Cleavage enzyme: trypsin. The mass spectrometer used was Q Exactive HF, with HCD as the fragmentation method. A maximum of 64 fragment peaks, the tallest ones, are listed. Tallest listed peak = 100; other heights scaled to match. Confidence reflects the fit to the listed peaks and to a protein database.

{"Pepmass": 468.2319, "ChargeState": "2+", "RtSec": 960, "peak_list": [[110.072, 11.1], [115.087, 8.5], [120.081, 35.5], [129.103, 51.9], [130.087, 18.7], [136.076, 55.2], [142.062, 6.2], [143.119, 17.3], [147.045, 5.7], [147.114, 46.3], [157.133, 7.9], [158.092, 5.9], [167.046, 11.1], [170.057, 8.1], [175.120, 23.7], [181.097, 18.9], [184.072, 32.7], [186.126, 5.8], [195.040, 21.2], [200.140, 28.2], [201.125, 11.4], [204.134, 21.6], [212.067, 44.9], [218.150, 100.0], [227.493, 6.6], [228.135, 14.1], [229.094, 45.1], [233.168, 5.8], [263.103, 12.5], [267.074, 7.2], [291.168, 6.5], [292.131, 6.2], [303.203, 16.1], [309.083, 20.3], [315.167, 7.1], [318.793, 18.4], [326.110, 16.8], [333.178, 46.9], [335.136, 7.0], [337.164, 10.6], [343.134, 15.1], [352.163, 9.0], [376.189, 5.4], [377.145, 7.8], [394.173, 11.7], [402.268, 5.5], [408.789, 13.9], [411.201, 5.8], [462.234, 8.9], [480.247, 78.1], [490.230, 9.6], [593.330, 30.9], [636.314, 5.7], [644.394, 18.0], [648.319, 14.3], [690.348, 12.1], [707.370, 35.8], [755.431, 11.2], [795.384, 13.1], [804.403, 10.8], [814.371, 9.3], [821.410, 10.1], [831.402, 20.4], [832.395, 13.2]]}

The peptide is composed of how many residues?
8 residues long.

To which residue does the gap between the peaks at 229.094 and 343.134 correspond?
The gap comes to 114.040. The residue that fits is asparagine (N), residue mass 114.043.

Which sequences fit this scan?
{"NNNIFDAK": "99%"}

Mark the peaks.
147.114 -> y1, 218.150 -> y2, 333.178 -> y3, 480.247 -> y4, 593.330 -> y5, 707.370 -> y6, 821.410 -> y7, 229.094 -> b2, 343.134 -> b3, 129.103 -> y1-H2O, 130.087 -> y1-NH3, 200.140 -> y2-H2O, 201.125 -> y2-NH3, 315.167 -> y3-H2O, 462.234 -> y4-H2O, 690.348 -> y6-NH3, 212.067 -> b2-NH3, 326.110 -> b3-NH3, 228.135 -> int. NI, 263.103 -> int. FD, 376.189 -> int. IFD, 490.230 -> int. NIFD, 120.081 -> Imm-F

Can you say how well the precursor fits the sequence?
With a calculated m/z of 468.2327, the error comes to -1.7 ppm.

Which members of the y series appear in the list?
y1, y2, y3, y4, y5, y6 and y7.

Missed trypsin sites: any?
Count: 0.

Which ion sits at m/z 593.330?
The signal at m/z 593.330 corresponds to y5, namely the last 5 residues (IFDAK), charge 1+.